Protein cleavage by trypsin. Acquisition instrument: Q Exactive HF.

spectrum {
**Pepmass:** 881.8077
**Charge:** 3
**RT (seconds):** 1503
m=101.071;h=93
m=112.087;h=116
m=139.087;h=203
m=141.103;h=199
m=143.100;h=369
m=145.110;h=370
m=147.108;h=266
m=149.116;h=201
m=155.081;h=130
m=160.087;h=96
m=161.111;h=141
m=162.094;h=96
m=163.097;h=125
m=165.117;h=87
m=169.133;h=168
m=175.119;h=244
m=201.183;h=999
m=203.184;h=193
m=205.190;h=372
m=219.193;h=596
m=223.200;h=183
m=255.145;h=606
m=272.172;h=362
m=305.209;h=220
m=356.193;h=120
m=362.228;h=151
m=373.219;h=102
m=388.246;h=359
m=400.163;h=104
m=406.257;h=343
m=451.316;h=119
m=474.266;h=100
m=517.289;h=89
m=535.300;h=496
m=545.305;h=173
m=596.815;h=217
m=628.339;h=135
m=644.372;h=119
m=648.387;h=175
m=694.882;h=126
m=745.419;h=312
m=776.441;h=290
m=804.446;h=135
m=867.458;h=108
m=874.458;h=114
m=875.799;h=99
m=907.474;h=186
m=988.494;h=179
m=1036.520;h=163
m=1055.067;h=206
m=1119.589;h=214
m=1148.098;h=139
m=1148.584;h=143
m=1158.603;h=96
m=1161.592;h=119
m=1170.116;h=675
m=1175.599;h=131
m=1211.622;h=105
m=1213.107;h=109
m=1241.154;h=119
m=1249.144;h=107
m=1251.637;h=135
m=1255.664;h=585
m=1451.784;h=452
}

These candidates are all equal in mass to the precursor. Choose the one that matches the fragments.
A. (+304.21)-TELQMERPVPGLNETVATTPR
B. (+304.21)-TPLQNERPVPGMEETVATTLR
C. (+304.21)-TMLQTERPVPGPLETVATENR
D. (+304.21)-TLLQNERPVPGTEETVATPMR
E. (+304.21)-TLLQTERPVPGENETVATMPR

A, i.e. (+304.21)-TELQMERPVPGLNETVATTPR. Matching b and y ions: 24 for A, 3 for B, 3 for C, 3 for D and 4 for E.

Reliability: very high, 99%
Peak labels:
- y2-NH3, 255.145
- y12, 1255.664
- b2, 535.300
- y14, 1451.784
- y2, 272.172
- b1, 406.257
- y7, 745.419
- b4, 776.441
- y1, 175.119
- b7++, 596.815
- y20++, 1119.589
- y19++, 1055.067
- b5, 907.474
- y9, 988.494
- b3, 648.387
- y5, 545.305
- b6, 1036.520
- y15++, 804.446
- y12++, 628.339
- b7-NH3, 1175.599
- internal PG, 155.081
- b9++, 694.882
- y3-NH3, 356.193
- y6, 644.372
- imm(R-NH3), 112.087
- y8, 874.458
- y3, 373.219
- y4, 474.266
- parent-H2O+++, 875.799
- y11, 1158.603
- imm(Q), 101.071
- b2-H2O, 517.289